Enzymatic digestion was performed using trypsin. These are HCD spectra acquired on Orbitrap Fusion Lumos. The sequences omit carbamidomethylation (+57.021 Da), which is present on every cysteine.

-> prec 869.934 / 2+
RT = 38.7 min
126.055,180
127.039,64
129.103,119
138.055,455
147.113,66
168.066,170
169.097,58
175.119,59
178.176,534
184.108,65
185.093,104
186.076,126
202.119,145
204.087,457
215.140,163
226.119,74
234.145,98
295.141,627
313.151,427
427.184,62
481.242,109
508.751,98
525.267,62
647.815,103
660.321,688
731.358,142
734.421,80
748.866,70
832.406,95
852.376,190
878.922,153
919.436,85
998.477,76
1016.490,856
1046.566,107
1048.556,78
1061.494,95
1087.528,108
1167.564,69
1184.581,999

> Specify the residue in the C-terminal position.
Lysine [K].

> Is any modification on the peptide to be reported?
No, none.

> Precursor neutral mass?
It is 1737.853 Da, since (m/z − 1.00728) × 2 gives that value.

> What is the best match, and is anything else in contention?
EIPSQPAPSTAPAEESK
Confidence: 99%
Other possibilities: none

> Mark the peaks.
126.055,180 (n/a)
127.039,64 (n/a)
129.103,119 (y1-H2O)
138.055,455 (n/a)
147.113,66 (y1)
168.066,170 (n/a)
169.097,58 (internal-PA)
175.119,59 (n/a)
178.176,534 (n/a)
184.108,65 (n/a)
185.093,104 (internal-PS)
186.076,126 (n/a)
202.119,145 (n/a)
204.087,457 (n/a)
215.140,163 (a2)
226.119,74 (internal-QP)
234.145,98 (y2)
295.141,627 (internal-PSQ-H2O)
313.151,427 (internal-PSQ)
427.184,62 (internal-PAEE)
481.242,109 (internal-PSQPA)
508.751,98 (y10++)
525.267,62 (internal-PAPSTA)
647.815,103 (y13-H2O++)
660.321,688 (y6)
731.358,142 (y7)
734.421,80 (n/a)
748.866,70 (y15++)
832.406,95 (y8)
852.376,190 (n/a)
878.922,153 (n/a)
919.436,85 (y9)
998.477,76 (y10-H2O)
1016.490,856 (y10)
1046.566,107 (n/a)
1048.556,78 (n/a)
1061.494,95 (n/a)
1087.528,108 (y11)
1167.564,69 (y12-NH3)
1184.581,999 (y12)

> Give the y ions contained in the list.
y1, y2, y6, y7, y8, y9, y10, y11, y12 and y15.

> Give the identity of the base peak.
The identity of the m/z 1184.581 peak is y12: the last 12 residues (PAPSTAPAEESK), charge 1+.

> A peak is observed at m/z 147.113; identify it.
The peak at m/z 147.113 comes from y1, that is, the last residue (K), charge 1+.